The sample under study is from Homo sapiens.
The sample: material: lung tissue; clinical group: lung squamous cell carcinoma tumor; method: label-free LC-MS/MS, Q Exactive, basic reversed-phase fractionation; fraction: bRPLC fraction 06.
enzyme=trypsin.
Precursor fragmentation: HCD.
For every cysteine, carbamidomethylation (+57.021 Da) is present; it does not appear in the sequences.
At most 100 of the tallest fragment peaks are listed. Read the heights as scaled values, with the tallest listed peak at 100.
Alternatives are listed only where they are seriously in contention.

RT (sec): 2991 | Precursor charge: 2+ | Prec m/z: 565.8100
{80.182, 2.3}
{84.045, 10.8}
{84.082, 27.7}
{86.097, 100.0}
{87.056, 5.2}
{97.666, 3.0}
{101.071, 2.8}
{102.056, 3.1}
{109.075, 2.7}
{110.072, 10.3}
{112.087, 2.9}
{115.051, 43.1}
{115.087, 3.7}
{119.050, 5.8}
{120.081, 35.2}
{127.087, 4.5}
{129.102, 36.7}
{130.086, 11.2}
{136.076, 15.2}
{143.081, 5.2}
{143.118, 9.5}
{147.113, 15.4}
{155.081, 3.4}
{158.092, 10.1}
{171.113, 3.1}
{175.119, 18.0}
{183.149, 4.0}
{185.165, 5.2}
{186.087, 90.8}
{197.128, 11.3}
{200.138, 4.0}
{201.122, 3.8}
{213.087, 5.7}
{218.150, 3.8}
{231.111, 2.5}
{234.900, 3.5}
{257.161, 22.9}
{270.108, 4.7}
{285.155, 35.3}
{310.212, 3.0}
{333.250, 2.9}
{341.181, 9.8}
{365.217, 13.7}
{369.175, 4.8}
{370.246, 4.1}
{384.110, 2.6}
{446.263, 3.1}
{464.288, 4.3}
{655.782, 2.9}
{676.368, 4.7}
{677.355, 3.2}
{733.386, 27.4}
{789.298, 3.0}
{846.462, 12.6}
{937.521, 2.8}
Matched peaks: y1 (147.113), y2 (218.150), y3 (365.217), y4 (464.288), y6 (676.368), y7 (733.386), y8 (846.462), b1 (115.051), b2 (186.087), b3 (285.155), y1-H2O (129.102), y1-NH3 (130.086), y2-H2O (200.138), y2-NH3 (201.122), a1 (87.056), a2 (158.092), a3 (257.161), int(GP-CO) (127.087), int(AV-CO) (143.118), int(GP) (155.081), int(AV) (171.113), int(PD) (213.087), int(GPD) (270.108), int(GPDV) (369.175), immonium K-NH3 (84.082), immonium L/I (86.097), immonium F (120.081)
Proposed sequence: (carb)-AAVIGPDVFAK, probability 0.90
PTMs: carbamylation on the N-terminus
Formula: C52H83N13O15
Intensity explained: 78%
Protein's organism: Homo sapiens
Residues whose order the peaks leave open: P6-D7